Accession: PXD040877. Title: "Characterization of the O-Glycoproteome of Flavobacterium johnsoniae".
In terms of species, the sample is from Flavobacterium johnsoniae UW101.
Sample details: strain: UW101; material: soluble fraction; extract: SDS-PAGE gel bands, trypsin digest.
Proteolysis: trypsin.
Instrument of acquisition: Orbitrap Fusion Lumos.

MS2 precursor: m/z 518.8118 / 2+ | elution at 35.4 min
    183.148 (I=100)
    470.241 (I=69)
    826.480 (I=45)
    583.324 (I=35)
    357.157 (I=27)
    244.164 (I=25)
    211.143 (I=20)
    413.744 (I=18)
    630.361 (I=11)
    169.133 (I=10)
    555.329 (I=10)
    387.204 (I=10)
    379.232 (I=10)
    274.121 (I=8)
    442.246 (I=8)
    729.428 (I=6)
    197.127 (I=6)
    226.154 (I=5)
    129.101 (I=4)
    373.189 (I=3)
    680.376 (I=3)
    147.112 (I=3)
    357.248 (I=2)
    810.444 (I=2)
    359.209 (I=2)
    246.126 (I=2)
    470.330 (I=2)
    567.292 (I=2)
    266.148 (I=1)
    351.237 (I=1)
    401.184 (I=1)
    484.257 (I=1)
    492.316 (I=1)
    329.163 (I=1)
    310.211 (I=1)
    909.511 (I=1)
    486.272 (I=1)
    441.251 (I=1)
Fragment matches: 129.10: y(1)-H2O, 147.11: y(1), 169.13: internal PV-CO, 183.15: a(2), 197.13: internal PV, 211.14: b(2), 226.15: y(2)-H2O, 244.16: y(2), 246.13: internal C(+57.02)L-CO, 274.12: internal C(+57.02)L, 310.21: internal IPV, 357.16: internal PVC(+57.02), 357.25: y(3), 373.19: internal VC(+57.02)L, 387.20: internal C(+57.02)LI, 413.74: y(7) 2+, 470.24: internal IPVC(+57.02), 470.33: y(4), 484.26: internal C(+57.02)LIP, 486.27: internal VC(+57.02)LI, 567.29: b(5), 583.32: internal PVC(+57.02)LI, 630.36: y(5), 680.38: b(6), 729.43: y(6), 826.48: y(7)
Candidate: PIPVC(+57.02)LIPK - 0.99
Mods: carbamidomethylation on C5; Formula: C49H85N11O11S; Monoisotopic mass: 1035.6151 Da; Precursor mass error: -5.8 ppm; Intensity explained: 91%; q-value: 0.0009; Organism: Flavobacterium johnsoniae; Measured neutral mass: 1035.609 Da; Peptide ends: one end was not made by the enzyme